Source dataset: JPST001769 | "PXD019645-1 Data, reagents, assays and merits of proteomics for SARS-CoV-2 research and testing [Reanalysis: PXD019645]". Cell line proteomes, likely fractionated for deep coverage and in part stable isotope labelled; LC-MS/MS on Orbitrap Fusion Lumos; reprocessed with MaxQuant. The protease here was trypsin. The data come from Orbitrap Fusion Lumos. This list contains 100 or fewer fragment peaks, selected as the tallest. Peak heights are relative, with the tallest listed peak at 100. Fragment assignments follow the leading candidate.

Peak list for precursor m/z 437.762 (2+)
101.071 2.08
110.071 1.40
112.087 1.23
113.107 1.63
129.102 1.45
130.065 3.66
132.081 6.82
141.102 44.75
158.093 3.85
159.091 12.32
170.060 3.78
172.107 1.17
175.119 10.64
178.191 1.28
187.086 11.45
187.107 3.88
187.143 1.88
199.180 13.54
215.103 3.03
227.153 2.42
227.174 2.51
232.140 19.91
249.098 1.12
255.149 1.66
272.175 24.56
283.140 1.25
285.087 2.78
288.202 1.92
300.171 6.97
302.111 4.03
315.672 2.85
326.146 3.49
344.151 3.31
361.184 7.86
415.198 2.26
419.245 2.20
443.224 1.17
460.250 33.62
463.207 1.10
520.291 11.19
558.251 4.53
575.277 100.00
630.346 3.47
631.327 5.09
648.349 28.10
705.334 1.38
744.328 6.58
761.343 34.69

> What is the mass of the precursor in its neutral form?
The calculation (m/z − 1.00728) × 2 returns 873.509 Da.

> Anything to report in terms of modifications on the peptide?
Negative.

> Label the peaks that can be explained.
[(175.119, "y1"), (288.202, "y2"), (419.245, "y3"), (520.291, "y4"), (648.349, "y5"), (227.174, "b2"), (158.093, "y1-NH3"), (631.327, "y5-NH3"), (315.672, "y5-H2O 2+"), (199.180, "a2"), (101.071, "immonium Q"), (112.087, "immonium R-NH3")]

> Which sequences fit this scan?
1. ILQTMLR: confident

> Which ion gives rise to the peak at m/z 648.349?
m/z: 648.349 | Ion: y5 | Description: the last 5 residues (QTMLR), charge 1+